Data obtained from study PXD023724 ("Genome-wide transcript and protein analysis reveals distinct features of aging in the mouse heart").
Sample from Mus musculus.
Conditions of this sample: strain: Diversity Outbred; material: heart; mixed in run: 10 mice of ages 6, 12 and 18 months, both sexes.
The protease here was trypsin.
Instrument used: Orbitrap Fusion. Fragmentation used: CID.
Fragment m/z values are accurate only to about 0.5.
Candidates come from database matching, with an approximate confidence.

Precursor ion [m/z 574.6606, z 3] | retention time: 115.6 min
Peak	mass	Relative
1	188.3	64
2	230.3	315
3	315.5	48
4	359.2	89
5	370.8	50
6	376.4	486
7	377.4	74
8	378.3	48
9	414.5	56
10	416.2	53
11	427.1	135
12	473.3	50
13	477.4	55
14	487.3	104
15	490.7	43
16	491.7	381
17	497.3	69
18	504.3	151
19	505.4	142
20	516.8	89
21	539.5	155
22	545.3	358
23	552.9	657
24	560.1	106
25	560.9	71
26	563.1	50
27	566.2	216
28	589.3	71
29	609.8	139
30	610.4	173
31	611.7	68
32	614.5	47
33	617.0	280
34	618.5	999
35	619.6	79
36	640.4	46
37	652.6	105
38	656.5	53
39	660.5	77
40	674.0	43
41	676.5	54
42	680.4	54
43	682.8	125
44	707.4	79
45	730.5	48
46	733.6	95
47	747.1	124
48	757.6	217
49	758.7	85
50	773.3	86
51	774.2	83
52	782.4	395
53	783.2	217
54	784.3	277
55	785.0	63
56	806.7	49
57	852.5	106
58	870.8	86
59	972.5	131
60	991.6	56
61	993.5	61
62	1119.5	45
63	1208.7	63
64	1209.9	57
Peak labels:
mz,ion
618.5,y3
552.9,b8++
376.4,y1
545.3,b3
757.6,b5
505.4,y2
609.8,b9++
427.1,y5++ or b6-H2O++
682.8,y10++
852.5,y5
487.3,y2-H2O
359.2,b1
758.7,b5 M+1
619.6,y3 M+1
377.4,y1 M+1
640.4,b4-H2O
Peptide: [TMT6plex]-EGELVLPDLEK[TMT6plex] and a sodium ion in place of a proton (+21.982 Da), position not fixed by the fragments
Match probability: 90%